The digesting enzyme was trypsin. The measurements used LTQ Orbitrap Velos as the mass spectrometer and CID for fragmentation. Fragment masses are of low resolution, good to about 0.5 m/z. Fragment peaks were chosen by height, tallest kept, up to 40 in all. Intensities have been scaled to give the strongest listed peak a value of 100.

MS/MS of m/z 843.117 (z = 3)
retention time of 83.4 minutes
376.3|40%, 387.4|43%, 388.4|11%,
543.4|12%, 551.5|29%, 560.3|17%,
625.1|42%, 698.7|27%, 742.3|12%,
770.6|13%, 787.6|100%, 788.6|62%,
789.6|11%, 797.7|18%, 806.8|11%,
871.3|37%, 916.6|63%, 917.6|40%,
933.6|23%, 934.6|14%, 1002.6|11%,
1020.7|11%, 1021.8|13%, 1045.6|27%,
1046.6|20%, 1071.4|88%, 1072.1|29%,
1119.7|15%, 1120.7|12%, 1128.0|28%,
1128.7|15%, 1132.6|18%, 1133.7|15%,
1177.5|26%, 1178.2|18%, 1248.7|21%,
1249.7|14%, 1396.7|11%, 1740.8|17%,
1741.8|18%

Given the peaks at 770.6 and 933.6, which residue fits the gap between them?
That is a gap of 163.0, so it matches tyrosine (Y) (residue mass 163.1).

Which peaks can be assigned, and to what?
{"b1": 376.3, "y3": 387.4, "y3 isotope": 388.4, "y5": 543.4, "b3": 560.3, "b9(2+)": 625.1, "b10(2+)": 698.7, "b11(2+)": 742.3, "b5": 770.6, "y7": 787.6, "y7 isotope": 788.6, "b12-18(2+) or y14(2+)": 797.7, "b12(2+)": 806.8, "b13(2+)": 871.3, "y8": 916.6, "y8 isotope": 917.6, "b6": 933.6, "b6 isotope": 934.6, "b7-18": 1002.6, "b7": 1020.7, "b16(2+)": 1021.8, "y9": 1045.6, "y9 isotope": 1046.6, "b17(2+)": 1071.4, "b8": 1119.7, "b8 isotope": 1120.7, "b18(2+)": 1128.0, "y10": 1132.6, "y10 isotope": 1133.7, "b19(2+)": 1177.5, "b9": 1248.7, "b9 isotope": 1249.7, "b13": 1740.8, "b13 isotope": 1741.8}

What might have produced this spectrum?
[iTRAQ8plex]-APSPLYSVEFSEEPFGVIVR
Estimated confidence: 99%
Competing matches: n/a

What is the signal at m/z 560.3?
The peak at m/z 560.3 is assigned to b3, which represents the first 3 residues (APS), charge 1+.

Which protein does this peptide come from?
Lysosomal alpha-glucosidase (Gaa, Q6P7A9, Rattus norvegicus), residues 204 to 223; the same sequence is also encoded elsewhere (other genes: 1).

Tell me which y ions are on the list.
y3, y5, y7, y8, y9 and y10.